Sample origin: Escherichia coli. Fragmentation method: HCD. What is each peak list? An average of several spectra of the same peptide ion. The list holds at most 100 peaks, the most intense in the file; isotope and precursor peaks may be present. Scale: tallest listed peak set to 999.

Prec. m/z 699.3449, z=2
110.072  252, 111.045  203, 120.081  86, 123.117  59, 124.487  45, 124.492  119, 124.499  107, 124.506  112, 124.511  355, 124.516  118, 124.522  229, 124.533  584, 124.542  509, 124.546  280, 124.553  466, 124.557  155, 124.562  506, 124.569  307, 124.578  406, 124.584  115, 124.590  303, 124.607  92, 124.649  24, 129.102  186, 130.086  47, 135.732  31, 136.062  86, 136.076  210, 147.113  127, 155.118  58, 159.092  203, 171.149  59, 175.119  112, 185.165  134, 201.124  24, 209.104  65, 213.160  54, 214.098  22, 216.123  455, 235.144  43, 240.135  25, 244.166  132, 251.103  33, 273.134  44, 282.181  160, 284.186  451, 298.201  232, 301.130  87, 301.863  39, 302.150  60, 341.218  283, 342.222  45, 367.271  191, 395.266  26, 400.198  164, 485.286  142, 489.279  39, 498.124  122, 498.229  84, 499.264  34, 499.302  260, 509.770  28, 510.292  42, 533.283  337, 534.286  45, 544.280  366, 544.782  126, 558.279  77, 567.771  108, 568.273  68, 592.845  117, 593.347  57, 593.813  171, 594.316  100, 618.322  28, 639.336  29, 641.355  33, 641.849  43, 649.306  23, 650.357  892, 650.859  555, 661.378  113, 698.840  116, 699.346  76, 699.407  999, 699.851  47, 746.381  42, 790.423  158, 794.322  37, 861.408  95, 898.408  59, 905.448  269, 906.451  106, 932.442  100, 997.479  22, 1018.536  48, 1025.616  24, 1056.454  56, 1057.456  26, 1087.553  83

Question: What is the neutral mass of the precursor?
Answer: 1396.675 Da, i.e. (m/z − 1.00728) × 2.

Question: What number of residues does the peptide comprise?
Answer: A total of 11 residues.

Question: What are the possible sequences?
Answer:
#1 LVS[Phospho]IDEKPNFR - 99%

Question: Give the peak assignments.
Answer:
parent-H3PO4++: 650.36
parent-H3PO4++ isotope: 650.86
y9-H3PO4++: 544.28
y4+: 533.28
y7+: 905.45
y10-H3PO4++: 593.81
b3-H3PO4+: 282.18
y6+: 790.42
a2+: 185.17
y9-H3PO4++ isotope: 544.78
y5+: 661.38
y1+: 175.12
y7+ isotope: 906.45
y10-H3PO4++ isotope: 594.32
F immonium: 120.08
y9-H3PO4+: 1087.55
parent++: 699.35
b2+: 213.16
y8+: 1018.54
parent++ isotope: 699.85
y4+ isotope: 534.29
b5-H3PO4+: 510.29
b6-H3PO4+: 639.34
y8++: 509.77
b4-H3PO4+: 395.27

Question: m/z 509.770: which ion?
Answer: m/z 509.770 represents y8++, namely the last 8 residues (IDEKPNFR), charge 2+.